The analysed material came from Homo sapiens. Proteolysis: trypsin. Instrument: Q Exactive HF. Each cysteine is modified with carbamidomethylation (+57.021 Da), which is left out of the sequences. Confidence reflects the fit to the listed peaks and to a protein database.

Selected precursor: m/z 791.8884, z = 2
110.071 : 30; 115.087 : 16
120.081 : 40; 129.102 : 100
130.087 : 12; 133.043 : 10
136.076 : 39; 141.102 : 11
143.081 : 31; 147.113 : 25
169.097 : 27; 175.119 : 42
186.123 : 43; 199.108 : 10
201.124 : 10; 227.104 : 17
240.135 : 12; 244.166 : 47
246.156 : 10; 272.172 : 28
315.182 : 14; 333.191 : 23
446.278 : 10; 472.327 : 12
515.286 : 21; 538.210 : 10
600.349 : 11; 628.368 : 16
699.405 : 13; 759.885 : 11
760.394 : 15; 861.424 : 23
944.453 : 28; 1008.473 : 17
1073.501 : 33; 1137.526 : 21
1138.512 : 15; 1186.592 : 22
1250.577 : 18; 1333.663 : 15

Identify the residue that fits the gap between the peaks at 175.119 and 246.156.
The two peaks differ by 71.037; this matches alanine (A), residue mass 71.037.

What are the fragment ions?
175.119: y1; 246.156: y2; 472.327: y4; 861.424: y7; 1250.577: y10; 186.123: b2; 333.191: b3; 446.278: b4; 1073.501: y9-CH4SO; 1186.592: y10-CH4SO; 1333.663: y11-CH4SO; 169.097: b2-NH3; 315.182: b3-H2O; 759.885: p-CH4SO²⁺; 120.081: Imm-F; 133.043: Imm-C(cam)

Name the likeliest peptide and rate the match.
  GKFLEM(+15.99)CNDLLAR: 99%

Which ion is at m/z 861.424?
The ion observed at m/z 861.424 is y7. It represents the last 7 residues (CNDLLAR), charge 1+.

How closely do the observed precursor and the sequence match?
With a calculated m/z of 791.8894, the error comes to -1.3 ppm.